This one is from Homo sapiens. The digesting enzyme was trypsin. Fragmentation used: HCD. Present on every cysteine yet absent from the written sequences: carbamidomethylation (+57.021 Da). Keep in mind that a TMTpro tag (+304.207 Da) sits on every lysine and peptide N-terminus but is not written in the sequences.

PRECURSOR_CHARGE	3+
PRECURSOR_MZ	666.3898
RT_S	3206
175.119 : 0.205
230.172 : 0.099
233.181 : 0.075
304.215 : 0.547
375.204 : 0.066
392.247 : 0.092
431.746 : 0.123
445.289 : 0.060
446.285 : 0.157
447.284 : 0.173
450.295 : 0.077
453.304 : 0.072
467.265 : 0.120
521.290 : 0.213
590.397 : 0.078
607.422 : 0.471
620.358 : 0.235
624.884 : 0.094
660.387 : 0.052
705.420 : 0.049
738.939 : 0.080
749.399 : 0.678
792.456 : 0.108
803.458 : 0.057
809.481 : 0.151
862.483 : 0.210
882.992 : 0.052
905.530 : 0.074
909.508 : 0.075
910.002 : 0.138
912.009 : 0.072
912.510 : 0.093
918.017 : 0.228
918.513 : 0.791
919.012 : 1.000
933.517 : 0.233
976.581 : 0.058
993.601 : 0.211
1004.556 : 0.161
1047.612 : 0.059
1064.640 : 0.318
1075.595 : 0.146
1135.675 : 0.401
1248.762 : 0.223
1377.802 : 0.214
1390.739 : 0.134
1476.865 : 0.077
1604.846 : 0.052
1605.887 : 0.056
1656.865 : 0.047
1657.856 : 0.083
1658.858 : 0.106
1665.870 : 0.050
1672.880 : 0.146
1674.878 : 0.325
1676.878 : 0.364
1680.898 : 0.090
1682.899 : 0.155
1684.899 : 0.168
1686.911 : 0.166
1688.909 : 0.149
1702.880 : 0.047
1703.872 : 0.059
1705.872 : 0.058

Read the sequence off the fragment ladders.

The 3+ precursor at m/z 666.3898 corresponds to a neutral mass of 1996.148 Da.

y ions in order from the C-terminus, measured from water plus a proton (19.018):
y1 175.119: +156.101 = R
y2 607.422: +432.303 = K(+304.21)
y4 809.481: +202.059 = a mass that would fit A + M, or D + S
y6 993.601: +184.120 = a mass that would fit A + L/I
y7 1064.640: +71.039 = A
y8 1135.675: +71.035 = A
y9 1248.762: +113.087 = L/I
y10 1377.802: +129.040 = E
y11 1476.865: +99.063 = V
Difference between MH+ and the last y ion: 520.29 = a mass that would fit D + T, or E + S, after taking off the terminal +304.21

From the N-terminus, the b series, with one proton (1.007) as its origin:
b1 392.247: +391.240 = S with the terminal +304.21
b2 521.290: +129.043 = E
b3 620.358: +99.068 = V
b4 749.399: +129.041 = E
b5 862.483: +113.084 = L/I
b6 933.517: +71.034 = A
b7 1004.556: +71.039 = A
b8 1075.595: +71.039 = A
b? 1390.739: +315.144 = a gap of unknown composition
How far from the last b ion to MH+ minus water? 588.41 = a mass that would fit K(+304.21) + R

Across the two ladders, b 1075.595 to the complement of y 809.481: 113.09 = L/I

Putting the steps together: SEVELAAAL<202.059>KR. This is not a full sequence. Each L may be isoleucine.

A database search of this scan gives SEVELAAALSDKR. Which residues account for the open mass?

Gap 202.059 -> SD (202.059)
Total: 1996.145 Da calculated, 1996.148 Da from the precursor.

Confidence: 0.99
Fragment assignments: 175.119 -> y1 | 304.215 -> y2^2 | 392.247 -> b1 | 521.290 -> b2 | 590.397 -> y2-NH3 | 607.422 -> y2 | 620.358 -> b3 | 624.884 -> y9^2 | 660.387 -> precursor-H2O^3 | 705.420 -> y3-NH3 | 738.939 -> y11^2 | 749.399 -> b4 | 792.456 -> y4-NH3 | 803.458 -> y12^2 | 809.481 -> y4 | 862.483 -> b5 | 905.530 -> y5-NH3 | 933.517 -> b6 | 976.581 -> y6-NH3 | 993.601 -> y6 | 1004.556 -> b7 | 1047.612 -> y7-NH3 | 1064.640 -> y7 | 1075.595 -> b8 | 1135.675 -> y8 | 1248.762 -> y9 | 1377.802 -> y10 | 1390.739 -> b11 | 1476.865 -> y11